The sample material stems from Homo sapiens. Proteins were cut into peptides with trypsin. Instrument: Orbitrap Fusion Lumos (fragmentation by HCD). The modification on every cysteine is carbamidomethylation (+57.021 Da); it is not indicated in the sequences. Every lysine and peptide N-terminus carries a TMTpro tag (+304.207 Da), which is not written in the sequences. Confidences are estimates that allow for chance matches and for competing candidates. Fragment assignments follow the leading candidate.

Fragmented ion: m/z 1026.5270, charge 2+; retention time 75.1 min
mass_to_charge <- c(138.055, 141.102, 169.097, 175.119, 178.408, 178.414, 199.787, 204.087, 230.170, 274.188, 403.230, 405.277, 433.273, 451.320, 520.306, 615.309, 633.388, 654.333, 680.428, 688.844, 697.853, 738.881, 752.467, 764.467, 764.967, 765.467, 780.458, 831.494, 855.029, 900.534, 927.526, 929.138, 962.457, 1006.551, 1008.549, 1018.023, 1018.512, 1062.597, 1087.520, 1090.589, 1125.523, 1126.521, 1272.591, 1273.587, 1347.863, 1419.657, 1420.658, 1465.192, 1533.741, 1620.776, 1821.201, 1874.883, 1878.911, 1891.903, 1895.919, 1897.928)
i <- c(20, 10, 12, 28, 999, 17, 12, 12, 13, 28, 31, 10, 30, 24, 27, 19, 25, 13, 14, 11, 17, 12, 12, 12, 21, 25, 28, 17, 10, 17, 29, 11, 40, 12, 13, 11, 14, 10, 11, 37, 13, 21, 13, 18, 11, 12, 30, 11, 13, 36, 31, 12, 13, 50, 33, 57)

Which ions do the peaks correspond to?
m/z 175.12: y(1)
m/z 274.19: y(2)
m/z 403.23: y(3)
m/z 405.28: a(1)
m/z 433.27: b(1)
m/z 520.31: b(2)
m/z 615.31: y(5)
m/z 633.39: b(3)
m/z 752.47: a(4)
m/z 780.46: b(4)
m/z 927.53: b(5)
m/z 962.46: y(8)
m/z 1062.60: a(6)
m/z 1090.59: b(6)
m/z 1125.52: y(9)
m/z 1272.59: y(10)
m/z 1273.59: y(10) iso1
m/z 1419.66: y(11)

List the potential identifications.
QSLFFYPSYPDEVR (0.99)